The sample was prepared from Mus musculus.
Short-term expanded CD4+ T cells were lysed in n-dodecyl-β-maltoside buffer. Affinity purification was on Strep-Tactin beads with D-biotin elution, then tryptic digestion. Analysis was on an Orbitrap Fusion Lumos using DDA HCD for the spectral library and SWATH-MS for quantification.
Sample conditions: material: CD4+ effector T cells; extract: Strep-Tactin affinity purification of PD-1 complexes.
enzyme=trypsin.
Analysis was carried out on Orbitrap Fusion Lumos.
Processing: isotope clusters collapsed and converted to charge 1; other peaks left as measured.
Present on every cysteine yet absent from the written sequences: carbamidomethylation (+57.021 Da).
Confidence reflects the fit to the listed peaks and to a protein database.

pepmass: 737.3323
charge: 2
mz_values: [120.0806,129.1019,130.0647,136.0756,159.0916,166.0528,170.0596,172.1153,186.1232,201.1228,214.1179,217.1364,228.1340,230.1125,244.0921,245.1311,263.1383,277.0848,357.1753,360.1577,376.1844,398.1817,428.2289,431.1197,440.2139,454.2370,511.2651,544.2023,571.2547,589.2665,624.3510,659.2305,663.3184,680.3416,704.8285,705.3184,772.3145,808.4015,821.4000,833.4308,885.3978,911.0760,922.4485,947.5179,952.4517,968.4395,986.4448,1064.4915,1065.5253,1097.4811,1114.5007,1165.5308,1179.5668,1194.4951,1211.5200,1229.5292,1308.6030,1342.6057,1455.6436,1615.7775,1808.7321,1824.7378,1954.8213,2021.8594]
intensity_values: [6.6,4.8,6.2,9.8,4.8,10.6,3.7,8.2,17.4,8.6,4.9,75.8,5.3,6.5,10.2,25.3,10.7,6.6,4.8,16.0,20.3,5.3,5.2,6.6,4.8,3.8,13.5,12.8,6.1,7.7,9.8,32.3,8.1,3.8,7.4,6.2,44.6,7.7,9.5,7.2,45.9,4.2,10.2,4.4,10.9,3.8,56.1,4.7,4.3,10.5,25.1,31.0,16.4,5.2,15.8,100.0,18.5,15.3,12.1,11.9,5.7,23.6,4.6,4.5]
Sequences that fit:
1. MLDQTLLDLNEM(+15.99), carrying a sodium ion in place of a proton (+21.982 Da) at an undetermined site [strong]
Measured neutral mass: 1472.650 Da
Peak assignments: 1229.5292 = y10 | 217.1364 = a2 | 986.4448 = y8 | 885.3978 = y7 | 772.3145 = y6 | 659.2305 = y5 | 1165.5308 = y10-CH4SO | 245.1311 = b2 | 1114.5007 = y9 | 1308.6030 = b11 | 1179.5668 = b10 | 360.1577 = b3 | 1211.5200 = y10-H2O | 1342.6057 = y11 | 166.0528 = y1 | 1097.4811 = y9-NH3 | 922.4485 = y8-CH4SO | 244.0921 = internal DQ | 821.4000 = y7-CH4SO | 589.2665 = b5 | 277.0848 = y2-H2O | 230.1125 = internal QT | 571.2547 = b5-H2O | 228.1340 = internal LN | 357.1753 = internal LDQ | 1065.5253 = b9 | 968.4395 = y8-H2O